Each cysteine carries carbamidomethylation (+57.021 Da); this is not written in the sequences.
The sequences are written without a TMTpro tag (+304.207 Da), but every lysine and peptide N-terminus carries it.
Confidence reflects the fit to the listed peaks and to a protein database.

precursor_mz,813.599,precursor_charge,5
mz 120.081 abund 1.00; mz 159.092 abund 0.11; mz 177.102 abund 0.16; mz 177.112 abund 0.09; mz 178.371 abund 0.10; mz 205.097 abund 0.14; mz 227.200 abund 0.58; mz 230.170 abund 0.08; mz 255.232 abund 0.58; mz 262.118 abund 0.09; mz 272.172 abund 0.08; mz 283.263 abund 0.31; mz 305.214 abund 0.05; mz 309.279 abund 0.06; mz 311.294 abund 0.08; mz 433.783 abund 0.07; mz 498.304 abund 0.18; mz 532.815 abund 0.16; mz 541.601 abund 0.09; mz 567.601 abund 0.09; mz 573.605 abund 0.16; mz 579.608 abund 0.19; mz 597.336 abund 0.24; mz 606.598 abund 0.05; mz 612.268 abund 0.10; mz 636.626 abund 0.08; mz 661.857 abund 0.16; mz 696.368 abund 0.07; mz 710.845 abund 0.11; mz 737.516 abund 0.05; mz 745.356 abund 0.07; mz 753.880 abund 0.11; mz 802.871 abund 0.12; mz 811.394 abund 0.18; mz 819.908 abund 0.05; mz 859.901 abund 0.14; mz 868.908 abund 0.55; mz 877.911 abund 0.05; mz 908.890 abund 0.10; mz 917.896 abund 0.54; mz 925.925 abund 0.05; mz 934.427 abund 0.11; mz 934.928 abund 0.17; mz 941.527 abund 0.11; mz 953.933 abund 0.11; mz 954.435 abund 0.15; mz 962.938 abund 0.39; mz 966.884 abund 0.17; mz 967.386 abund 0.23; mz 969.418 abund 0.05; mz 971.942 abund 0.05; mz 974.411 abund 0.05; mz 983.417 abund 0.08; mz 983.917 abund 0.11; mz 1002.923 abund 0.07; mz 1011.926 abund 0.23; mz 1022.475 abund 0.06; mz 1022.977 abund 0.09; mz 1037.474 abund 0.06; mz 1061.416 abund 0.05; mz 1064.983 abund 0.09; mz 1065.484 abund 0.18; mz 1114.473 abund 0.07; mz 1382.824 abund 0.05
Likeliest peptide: VEMGTSSQNDVDMSWIPQETLNQINKAS(ph)PR
Probability correct: 45%
Also possible: VEMGTSSQNDVDMSWIPQET(ph)LNQINKASPR (5%)
Positional isomers that this scan does not fully resolve.
Annotated peaks (first sequence):
mz,ion
272.172,y2
941.527,y14-98^2
159.092,imm W
305.214,whole tag

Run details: Origin (species): Mus musculus. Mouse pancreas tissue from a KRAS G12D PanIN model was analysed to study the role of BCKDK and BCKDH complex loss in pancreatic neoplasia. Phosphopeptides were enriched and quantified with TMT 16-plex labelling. Conditions of this sample: material: pancreas tissue; extract: phosphopeptide enrichment (Fe-NTA). Protein digestion was performed with trypsin. The peptide ions were fragmented by HCD; the mass spectrometer was Orbitrap Fusion Lumos.